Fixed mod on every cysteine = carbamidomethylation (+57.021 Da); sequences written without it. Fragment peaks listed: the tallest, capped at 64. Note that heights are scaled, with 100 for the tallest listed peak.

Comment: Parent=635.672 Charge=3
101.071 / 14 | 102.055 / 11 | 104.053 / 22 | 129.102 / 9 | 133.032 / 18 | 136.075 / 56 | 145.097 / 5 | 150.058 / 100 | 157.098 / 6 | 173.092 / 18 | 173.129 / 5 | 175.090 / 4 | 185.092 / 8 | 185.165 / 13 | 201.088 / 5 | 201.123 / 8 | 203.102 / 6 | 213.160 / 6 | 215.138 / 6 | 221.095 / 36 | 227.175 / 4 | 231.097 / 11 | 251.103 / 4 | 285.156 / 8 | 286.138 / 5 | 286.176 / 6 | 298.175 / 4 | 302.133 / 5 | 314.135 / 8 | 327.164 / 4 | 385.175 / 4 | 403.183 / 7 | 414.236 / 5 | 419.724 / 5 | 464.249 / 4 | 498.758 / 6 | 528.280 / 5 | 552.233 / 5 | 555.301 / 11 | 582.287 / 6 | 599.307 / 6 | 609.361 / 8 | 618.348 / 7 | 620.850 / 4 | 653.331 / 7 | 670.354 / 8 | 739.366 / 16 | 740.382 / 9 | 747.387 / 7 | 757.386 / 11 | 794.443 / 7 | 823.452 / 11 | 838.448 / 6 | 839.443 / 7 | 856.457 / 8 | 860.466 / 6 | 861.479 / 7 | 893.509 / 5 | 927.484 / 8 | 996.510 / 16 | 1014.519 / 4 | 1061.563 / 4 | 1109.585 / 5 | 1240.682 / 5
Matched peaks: 101.07 imm Q; 102.06 imm E; 104.05 imm M; 145.10 a2; 150.06 y1; 173.09 b2; 173.13 internal-SL-CO; 185.09 internal-TT-H2O; 201.09 internal-EA; 201.12 internal-SL; 203.10 internal-TT; 215.14 internal-IT; 221.10 y2; 227.18 internal-LL; 231.10 internal-TE; 286.18 b3; 302.13 internal-TEA; 403.18 internal-TTEA; 414.24 b4; 528.28 b5; 552.23 y5; 582.29 b6-NH3; 599.31 b6; 653.33 b7-NH3; 670.35 b7; 739.37 b8-H2O; 757.39 b8; 838.45 b9-H2O; 856.46 b9; 927.48 b10; 996.51 b11-H2O; 1014.52 b11; 1109.59 b12-H2O; 1240.68 b13
Possible peptides:
* TALQNAASVASLLITTEAM: 0.99
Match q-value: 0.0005
Precursor neutral mass: 1903.994 Da
Specificity: one end was not made by the enzyme

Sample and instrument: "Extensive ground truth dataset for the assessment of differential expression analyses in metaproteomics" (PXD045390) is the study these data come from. The digestion used trypsin. Acquisition details: instrument Orbitrap Exploris 480, fragmentation HCD.